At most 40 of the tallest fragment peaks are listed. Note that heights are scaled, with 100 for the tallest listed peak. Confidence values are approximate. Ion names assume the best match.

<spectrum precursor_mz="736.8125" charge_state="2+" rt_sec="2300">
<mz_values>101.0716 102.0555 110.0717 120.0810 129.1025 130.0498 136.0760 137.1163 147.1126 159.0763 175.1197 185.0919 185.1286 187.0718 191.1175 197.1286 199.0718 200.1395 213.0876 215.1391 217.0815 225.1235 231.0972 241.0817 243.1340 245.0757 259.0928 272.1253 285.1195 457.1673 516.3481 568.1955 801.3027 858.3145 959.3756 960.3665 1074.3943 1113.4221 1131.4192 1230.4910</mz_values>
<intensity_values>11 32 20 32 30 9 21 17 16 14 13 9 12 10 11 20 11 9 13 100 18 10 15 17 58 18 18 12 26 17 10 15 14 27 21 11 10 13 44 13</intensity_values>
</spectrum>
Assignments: 285.1195 is y2 +HE; 457.1673 is y4 +GD; 801.3027 is y7 +SQE; 858.3145 is y8 +G; 959.3756 is y9 +T; 1074.3943 is y10 +D; 1131.4192 is y11 +G; 1230.4910 is y12 +V; 243.1340 is b2 +EL; 130.0498 is y1-H2O; 568.1955 is y5-H2O; 225.1235 is b2-H2O; 102.0555 is a1; 215.1391 is a2; 159.0763 is TG internal; 187.0718 is EG internal; 199.0718 is DT-H2O internal; 217.0815 is DT internal; 272.1253 is VGD internal; 101.0716 is Imm-Q; 110.0717 is Imm-H
First choice: ELVGDTGSQEGDHE (0.99)
Mods: none
Monoisotopic mass: 1471.6063 Da
Matched intensity: 62%
Protein match: Small integral membrane protein 13 (SMIM13, P0DJ93)
Position in protein: 43-56
Residues whose order the peaks leave open: E1-L2, S8-E10, G11-D12, H13-E14

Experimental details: The material is from Homo sapiens. Experimental condition: material: breast tumour tissue (FFPE) spiked with super-SILAC mix. Fragmentation = HCD.